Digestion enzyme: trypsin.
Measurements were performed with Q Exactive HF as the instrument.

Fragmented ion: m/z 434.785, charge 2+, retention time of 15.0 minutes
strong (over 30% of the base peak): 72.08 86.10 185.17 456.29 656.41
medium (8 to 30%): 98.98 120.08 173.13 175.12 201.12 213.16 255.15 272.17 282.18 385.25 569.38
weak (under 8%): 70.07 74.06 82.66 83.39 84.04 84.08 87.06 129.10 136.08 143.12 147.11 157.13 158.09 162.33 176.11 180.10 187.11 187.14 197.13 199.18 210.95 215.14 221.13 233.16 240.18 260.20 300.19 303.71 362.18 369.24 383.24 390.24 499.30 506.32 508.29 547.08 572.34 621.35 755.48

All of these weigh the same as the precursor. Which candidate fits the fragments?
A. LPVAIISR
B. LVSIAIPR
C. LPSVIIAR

B; LVSIAIPR.

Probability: 0.99
Labelled peaks: 70.07 (immonium P), 72.08 (immonium V), 86.10 (immonium L/I), 158.09 (y1-NH3), 173.13 (int. SI-CO), 175.12 (y1), 185.17 (a2), 187.11 (int. VS), 201.12 (int. SI), 213.16 (b2), 255.15 (y2-NH3), 272.17 (y2), 282.18 (b3-H2O), 300.19 (b3), 369.24 (y7-H2O²⁺), 385.25 (y3), 456.29 (y4), 569.38 (y5), 656.41 (y6), 755.48 (y7)